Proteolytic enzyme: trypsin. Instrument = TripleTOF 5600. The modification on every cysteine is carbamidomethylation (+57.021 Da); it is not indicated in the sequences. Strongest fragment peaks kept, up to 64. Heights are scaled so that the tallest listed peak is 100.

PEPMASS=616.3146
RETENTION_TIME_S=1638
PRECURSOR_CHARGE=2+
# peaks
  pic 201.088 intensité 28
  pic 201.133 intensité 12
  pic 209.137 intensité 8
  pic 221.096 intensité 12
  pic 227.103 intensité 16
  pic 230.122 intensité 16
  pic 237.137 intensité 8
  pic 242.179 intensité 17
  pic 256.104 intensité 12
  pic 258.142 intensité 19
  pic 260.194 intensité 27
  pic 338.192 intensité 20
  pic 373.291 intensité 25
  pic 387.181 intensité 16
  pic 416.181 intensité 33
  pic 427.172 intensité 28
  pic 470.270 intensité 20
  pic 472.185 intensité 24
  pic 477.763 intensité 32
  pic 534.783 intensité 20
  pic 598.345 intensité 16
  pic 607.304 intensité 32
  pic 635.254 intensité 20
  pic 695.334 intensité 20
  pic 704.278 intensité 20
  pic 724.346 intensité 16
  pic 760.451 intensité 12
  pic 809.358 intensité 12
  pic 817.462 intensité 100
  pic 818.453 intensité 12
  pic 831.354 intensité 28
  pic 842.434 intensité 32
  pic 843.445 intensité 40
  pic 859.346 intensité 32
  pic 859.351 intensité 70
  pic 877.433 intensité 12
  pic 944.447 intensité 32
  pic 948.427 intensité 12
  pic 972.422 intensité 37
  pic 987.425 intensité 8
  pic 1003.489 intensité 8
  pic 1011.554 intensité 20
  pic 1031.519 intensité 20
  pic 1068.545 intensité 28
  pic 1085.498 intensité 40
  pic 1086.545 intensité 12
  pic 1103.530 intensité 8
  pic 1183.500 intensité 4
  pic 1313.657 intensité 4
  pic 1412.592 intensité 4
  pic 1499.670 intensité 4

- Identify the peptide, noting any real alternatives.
  YGGHGYSHILK - 99%

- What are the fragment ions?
  b_2 = 221.096 | y_2 = 260.194 | b_5 = 472.185 | y_8++ = 477.763 | y_10++ = 534.783 | parent-H2O++ = 607.304 | b_6 = 635.254 | b_7-H2O = 704.278 | y_7 = 817.462 | a_8 = 831.354 | b_8 = 859.351 | b_9 = 972.422 | y_9 = 1011.554 | y_10 = 1068.545 | b_10 = 1085.498